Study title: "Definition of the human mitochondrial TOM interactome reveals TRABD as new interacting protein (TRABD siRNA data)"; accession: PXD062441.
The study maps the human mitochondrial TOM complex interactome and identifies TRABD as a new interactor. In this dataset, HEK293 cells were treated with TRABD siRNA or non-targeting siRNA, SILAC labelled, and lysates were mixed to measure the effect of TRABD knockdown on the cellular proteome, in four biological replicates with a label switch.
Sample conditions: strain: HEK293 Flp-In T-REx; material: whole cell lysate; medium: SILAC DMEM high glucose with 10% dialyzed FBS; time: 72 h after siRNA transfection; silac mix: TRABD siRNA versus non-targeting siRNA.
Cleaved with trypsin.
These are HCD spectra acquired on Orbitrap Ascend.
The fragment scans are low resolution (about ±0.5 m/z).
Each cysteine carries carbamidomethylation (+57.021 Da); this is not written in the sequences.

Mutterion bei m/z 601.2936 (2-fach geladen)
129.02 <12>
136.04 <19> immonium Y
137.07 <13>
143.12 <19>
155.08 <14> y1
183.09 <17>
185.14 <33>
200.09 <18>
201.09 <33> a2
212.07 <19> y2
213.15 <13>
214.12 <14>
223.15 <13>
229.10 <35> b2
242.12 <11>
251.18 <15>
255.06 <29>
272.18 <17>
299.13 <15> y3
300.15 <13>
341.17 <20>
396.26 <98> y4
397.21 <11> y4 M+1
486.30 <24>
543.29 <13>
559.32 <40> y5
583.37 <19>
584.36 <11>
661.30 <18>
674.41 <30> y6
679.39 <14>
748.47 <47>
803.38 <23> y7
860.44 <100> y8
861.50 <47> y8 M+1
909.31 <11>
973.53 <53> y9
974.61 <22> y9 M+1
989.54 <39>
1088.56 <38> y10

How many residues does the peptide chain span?
Residues: 11.

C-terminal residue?
Lysine (K).

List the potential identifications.
LDLGEDYPSGK[Label:13C(6)15N(2)]
Conf.: 99%

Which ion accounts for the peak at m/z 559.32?
The ion observed at m/z 559.32 is y5. It represents the last 5 residues (YPSGK), charge 1+.